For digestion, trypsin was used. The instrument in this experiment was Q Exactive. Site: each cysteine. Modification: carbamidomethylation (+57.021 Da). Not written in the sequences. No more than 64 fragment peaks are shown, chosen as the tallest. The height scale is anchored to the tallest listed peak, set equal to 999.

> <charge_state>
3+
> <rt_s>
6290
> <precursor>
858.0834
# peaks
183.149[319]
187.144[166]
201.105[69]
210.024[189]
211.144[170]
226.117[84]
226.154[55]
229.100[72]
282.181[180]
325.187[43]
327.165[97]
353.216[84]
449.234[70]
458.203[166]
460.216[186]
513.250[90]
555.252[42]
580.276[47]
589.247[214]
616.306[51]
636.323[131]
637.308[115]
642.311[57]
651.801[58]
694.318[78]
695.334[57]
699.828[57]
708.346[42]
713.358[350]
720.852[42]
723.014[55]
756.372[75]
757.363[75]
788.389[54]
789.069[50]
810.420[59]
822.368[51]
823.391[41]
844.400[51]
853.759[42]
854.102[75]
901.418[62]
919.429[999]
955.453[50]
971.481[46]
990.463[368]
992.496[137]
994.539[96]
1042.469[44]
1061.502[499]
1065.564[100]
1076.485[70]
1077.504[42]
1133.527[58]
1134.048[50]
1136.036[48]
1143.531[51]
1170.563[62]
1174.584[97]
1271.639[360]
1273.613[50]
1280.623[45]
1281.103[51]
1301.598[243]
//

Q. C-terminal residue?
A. That is lysine (K).

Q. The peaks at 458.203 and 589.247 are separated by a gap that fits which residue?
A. A difference of 131.044 is observed; it matches methionine (M), residue mass 131.040.

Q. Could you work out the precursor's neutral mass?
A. (m/z − 1.00728) × 3 = 2571.228 Da.

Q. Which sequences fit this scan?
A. MPTQMPKFDGPAPIAAPQNMNSTK [very high, 99%]

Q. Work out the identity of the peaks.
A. 183.15 (int PI-28) | 201.11 (a2) | 211.14 (int PI) | 226.12 (int PQ) | 226.15 (int PK) | 229.10 (b2) | 282.18 (int API) | 327.17 (int PTQ) | 353.22 (int APIA) | 449.23 (y4) | 458.20 (b4) | 460.22 (y8^2) | 580.28 (y5) | 589.25 (b5) | 636.32 (y12^2) | 694.32 (y6) | 699.83 (b13^2) | 756.37 (b14^2) | 822.37 (y7) | 901.42 (y8-18) | 919.43 (y8) | 990.46 (y9) | 992.50 (y19^2) | 1061.50 (y10) | 1076.49 (b9) | 1174.58 (y11) | 1271.64 (y12) | 1301.60 (b12)

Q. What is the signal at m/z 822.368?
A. The peak at m/z 822.368 is assigned to y7, which represents the last 7 residues (QNMNSTK), charge 1+.

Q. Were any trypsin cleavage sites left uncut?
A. Cleavage was missed after K7, for a total of 1.

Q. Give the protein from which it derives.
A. LysM domain-containing protein (C4B63_188g53, A0A2V2UPC4, Trypanosoma cruzi), residues 16 to 39; it is shared, with other genes numbering 2.